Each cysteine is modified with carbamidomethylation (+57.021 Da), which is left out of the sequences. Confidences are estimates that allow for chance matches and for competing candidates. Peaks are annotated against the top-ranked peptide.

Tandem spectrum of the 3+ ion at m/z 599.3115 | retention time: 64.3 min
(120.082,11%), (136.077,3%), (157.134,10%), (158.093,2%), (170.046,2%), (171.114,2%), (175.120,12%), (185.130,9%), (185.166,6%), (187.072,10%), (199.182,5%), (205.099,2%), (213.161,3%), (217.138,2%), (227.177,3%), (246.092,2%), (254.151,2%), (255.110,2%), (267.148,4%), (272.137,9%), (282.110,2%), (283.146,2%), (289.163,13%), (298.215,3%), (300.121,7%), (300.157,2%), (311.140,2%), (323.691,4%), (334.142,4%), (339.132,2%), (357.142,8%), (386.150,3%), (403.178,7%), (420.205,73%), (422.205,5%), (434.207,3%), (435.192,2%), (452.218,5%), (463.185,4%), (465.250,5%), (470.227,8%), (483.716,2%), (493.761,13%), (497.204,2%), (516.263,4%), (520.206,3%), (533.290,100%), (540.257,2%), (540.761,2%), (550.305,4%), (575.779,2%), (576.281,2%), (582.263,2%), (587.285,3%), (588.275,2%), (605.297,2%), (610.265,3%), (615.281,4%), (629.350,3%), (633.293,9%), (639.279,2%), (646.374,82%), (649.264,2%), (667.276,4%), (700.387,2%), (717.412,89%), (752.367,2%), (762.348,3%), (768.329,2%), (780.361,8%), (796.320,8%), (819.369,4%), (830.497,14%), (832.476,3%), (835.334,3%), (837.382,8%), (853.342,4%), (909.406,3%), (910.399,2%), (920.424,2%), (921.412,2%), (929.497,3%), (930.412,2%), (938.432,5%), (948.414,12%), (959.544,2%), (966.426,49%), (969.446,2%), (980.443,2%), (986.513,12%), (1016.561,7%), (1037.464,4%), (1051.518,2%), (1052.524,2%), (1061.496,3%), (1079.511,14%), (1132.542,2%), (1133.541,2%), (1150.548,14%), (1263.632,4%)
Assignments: 120.082: immonium F; 136.077: immonium Y; 157.134: int IA-CO; 158.093: y1-NH3; 171.114: b2; 175.120: y1; 185.130: int IA; 187.072: int GE; 199.182: int LL-CO; 205.099: int FG; 227.177: int LL; 246.092: int MN; 267.148: y4 2+; 272.137: y2-NH3; 282.110: int PSD-H2O; 283.146: int YF-CO; 289.163: y2; 298.215: int IAL; 300.121: int PSD; 300.157: int GEI; 311.140: int YF; 323.691: y5 2+; 334.142: int FGE; 357.142: int GPSD; 403.178: y3-NH3; 420.205: y3; 452.218: b5-H2O; 463.185: int PSDY; 470.227: b5; 497.204: int YFGE; 516.263: y4-NH3; 533.290: y4; 605.297: a6; 615.281: b6-H2O; 629.350: y5-NH3; 633.293: b6; 646.374: y5; 667.276: int PSDYFG; 700.387: y6-NH3; 717.412: y6; 752.367: a7; 762.348: b7-H2O; 780.361: b7; 819.369: b8-H2O; 830.497: y7; 837.382: b8; 938.432: a9; 948.414: b9-H2O; 959.544: y8; 966.426: b9; 1016.561: y9; 1051.518: a10; 1052.524: a10 isotope; 1061.496: b10-H2O; 1079.511: b10; 1132.542: b11-H2O; 1133.541: b11-H2O isotope; 1150.548: b11; 1263.632: b12
Sequences that fit:
* LGPSDYFGEIALLMNR (very high)
PTMs: none
Molecular formula: C81H126N20O24S
Share of listed intensity explained: 84%
Protein match: cAMP-dependent protein kinase type I-alpha regulatory subunit (PRKAR1A, P10644)
Order taken from the database: L1-G2, P3-D5

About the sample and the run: Taxon: Homo sapiens. Proteolytic enzyme: trypsin. Fragmented using HCD.